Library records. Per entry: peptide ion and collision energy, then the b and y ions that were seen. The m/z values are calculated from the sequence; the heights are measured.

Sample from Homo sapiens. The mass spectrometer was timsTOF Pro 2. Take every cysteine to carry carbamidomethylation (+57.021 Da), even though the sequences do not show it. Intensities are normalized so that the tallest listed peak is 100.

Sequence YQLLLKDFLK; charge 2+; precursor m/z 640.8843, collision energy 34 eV
260.197 = 84.9 <y2>
292.129 = 84.9 <b2>
405.213 = 67.9 <b3>
407.265 = 20.8 <y3>
522.292 = 39.6 <y4>
650.387 = 83.0 <y5>
763.471 = 100.0 <y6>
874.503 = 26.4 <b7>
876.555 = 22.6 <y7>
989.639 = 43.4 <y8>

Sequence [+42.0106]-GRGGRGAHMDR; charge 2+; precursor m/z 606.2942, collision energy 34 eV
256.140 = 13.5 <b2>
583.306 = 13.5 <b6>
629.282 = 100.0 <y5>
686.304 = 60.4 <y6>
956.448 = 54.2 <y9>

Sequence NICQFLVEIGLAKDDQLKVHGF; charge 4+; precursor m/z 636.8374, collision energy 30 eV
360.167 = 100.0 <y3>
388.165 = 16.7 <b3>
516.224 = 21.2 <b4>
593.814 = 34.8 <y10 2+>
629.333 = 66.7 <y11 2+>
663.292 = 65.1 <b5>
685.875 = 39.4 <y12 2+>
714.386 = 74.2 <y13 2+>
770.928 = 16.7 <y14 2+>
941.525 = 18.2 <y17 2+>
1015.060 = 68.2 <y18 2+>
1186.621 = 16.7 <y10>
1257.659 = 43.9 <y11>

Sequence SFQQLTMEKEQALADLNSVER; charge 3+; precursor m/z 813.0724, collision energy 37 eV
304.162 = 23.4 <y2>
363.166 = 30.6 <b3>
403.230 = 37.8 <y3>
490.262 = 23.4 <y4>
491.225 = 26.1 <b4>
508.772 = 86.5 <y9 2+>
604.305 = 41.4 <y5>
604.309 = 73.9 <b5>
608.320 = 60.4 <y11 2+>
675.822 = 54.1 <b11 2+>
705.357 = 26.1 <b6>
711.340 = 100.0 <b12 2+>
717.389 = 60.4 <y6>
736.889 = 10.8 <y13 2+>
801.410 = 36.0 <y14 2+>
803.401 = 34.2 <b14 2+>
832.416 = 29.7 <y7>
836.397 = 30.6 <b7>
866.930 = 61.3 <y15 2+>
903.453 = 30.6 <y8>
917.454 = 41.4 <y16 2+>
917.456 = 36.9 <b16 2+>
965.440 = 37.8 <b8>
973.996 = 22.5 <y17 2+>
974.478 = 72.1 <b17 2+>
1016.537 = 64.8 <y9>
1038.026 = 44.1 <y18 2+>
1087.574 = 22.5 <y10>
1093.535 = 40.6 <b9>
1102.055 = 19.8 <y19 2+>
1215.633 = 28.8 <y11>
1222.577 = 64.0 <b10>
1344.675 = 56.7 <y12>